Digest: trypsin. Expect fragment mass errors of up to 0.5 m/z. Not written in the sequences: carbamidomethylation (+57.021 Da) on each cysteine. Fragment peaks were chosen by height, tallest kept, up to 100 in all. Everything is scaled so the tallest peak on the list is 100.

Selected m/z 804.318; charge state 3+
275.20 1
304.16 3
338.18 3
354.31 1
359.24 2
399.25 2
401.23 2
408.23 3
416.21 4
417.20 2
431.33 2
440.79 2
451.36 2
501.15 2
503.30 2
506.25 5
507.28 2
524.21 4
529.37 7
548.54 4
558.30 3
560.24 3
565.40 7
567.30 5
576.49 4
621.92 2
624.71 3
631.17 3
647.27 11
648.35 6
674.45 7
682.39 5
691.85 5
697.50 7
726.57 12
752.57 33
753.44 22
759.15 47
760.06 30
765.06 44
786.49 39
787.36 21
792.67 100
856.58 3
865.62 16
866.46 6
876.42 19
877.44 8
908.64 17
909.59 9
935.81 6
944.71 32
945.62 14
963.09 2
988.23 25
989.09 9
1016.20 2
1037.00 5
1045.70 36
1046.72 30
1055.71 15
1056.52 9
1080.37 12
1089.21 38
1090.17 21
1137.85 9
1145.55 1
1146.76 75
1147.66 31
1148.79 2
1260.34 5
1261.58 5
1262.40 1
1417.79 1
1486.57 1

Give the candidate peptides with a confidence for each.
DWDKESDGPDDSRPESASDSDT
Certainty: almost certain

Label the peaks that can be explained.
y3-H2O+ 304.16, y5-H2O+ 506.25, y5+ 524.21, y11-H2O++ 567.30, y11++ 576.49, b11-H2O++ 621.92, b20+++ 726.57, b13++ 752.57, b21+++ 765.06, b15++ 865.62, b7+ 876.42, b7+ isotope 877.44, b16++ or y9+ 908.64, b17++ 944.71, b18++ 988.23, b19++ 1045.70, y20++ 1055.71, b20-NH3++ or b20-H2O++ 1080.37, b20++ 1089.21, b21-H2O++ or b21-NH3++ 1137.85, b21++ 1146.76, b11+ 1260.34

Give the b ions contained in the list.
b7, b11, b13, b15, b17, b18, b19, b20 and b21.

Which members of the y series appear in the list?
y5, y11 and y20.

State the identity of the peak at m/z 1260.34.
The ion observed at m/z 1260.34 is b11+. It represents the first 11 residues (DWDKESDGPDD), charge 1+.

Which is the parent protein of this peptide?
RRP15-like protein (RRP15, Q9Y3B9, Homo sapiens), residues 261 to 282.